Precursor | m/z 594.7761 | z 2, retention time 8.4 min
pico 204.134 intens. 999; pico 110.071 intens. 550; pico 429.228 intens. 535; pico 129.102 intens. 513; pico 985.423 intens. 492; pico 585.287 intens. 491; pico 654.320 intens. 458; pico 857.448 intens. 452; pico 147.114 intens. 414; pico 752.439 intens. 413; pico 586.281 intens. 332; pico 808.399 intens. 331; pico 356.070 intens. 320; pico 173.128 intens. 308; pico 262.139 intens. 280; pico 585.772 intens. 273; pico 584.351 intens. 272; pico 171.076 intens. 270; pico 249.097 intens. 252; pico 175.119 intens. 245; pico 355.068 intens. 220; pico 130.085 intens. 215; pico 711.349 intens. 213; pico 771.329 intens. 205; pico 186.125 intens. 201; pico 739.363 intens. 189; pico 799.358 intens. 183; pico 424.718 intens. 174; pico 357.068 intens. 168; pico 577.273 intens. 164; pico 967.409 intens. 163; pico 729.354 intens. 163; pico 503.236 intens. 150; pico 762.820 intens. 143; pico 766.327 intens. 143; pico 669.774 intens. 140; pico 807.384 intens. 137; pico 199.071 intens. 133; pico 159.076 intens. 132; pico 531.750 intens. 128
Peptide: ESDPVRDADGK
How sure: strong, 90%
Modifications: none
Monoisotopic mass: 1187.5418 Da
Precursor mass error: -3.5 ppm
Matched intensity: 44%
Bond coverage: 4 of 10
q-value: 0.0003
Source protein: SPINK5 protein (SPINK5, A6QQG1)
Organism: Bos taurus
Residues the ladder does not order: E1-D3, P4-D7, A8-D9
Ion assignments: 147.114: y(1), 204.134: y(2), 857.448: y(8), 429.228: y(8)^2, 799.358: b(7), 985.423: b(9), 129.102: y(1)-H2O, 130.085: y(1)-NH3, 186.125: y(2)-H2O, 199.071: b(2)-H2O, 967.409: b(9)-H2O, 585.772: p-H2O^2, 654.320: int PVRDAD

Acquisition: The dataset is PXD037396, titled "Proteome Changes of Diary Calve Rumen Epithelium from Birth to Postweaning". The sample derives from Bos taurus. Enzyme used for proteolysis: trypsin. The instrument was Q Exactive HF, and the fragmentation method was HCD.